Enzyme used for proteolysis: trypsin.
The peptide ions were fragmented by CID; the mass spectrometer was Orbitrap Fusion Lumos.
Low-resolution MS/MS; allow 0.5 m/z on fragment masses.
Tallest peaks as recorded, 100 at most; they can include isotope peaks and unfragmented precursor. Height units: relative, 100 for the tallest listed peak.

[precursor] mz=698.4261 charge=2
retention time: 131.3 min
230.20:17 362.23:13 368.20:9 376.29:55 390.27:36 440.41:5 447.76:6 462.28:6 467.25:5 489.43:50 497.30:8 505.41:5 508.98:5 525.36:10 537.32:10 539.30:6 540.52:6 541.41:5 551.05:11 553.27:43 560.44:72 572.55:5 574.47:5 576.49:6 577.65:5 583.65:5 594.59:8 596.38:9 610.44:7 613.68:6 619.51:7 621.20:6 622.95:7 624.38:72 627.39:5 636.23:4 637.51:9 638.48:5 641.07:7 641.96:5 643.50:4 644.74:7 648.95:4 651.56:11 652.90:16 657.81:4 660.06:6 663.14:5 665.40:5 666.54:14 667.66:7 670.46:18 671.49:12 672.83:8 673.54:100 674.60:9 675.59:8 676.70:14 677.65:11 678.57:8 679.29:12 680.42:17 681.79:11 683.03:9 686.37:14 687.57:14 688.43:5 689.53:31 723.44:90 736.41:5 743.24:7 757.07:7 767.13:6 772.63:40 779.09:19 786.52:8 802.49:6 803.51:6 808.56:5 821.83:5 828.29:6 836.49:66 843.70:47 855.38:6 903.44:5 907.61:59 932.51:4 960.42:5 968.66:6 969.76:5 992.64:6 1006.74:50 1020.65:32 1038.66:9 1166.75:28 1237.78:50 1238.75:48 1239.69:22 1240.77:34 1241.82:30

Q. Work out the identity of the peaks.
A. 362.23 (a1) | 376.29 (y1) | 390.27 (b1) | 489.43 (y2) | 525.36 (a2) | 553.27 (b2) | 560.44 (y3) | 596.38 (a3) | 624.38 (b3) | 673.54 (y4) | 674.60 (y4 iso1) | 689.53 (precursor-18^2+) | 723.44 (b4) | 772.63 (y5) | 808.56 (a5) | 836.49 (b5) | 843.70 (y6) | 907.61 (b6) | 992.64 (a7) | 1006.74 (y7) | 1020.65 (b7)

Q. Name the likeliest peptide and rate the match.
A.
1. [TMT6plex]-C[Carbamidomethyl]YAVIALK[TMT6plex] (prob. 99%)

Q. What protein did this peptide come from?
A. Probable methyltransferase-like protein 25 (METTL25, Q8N6Q8), residues 593 to 600.

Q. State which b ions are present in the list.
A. b1, b2, b3, b4, b5, b6 and b7.

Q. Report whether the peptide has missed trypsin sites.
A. None.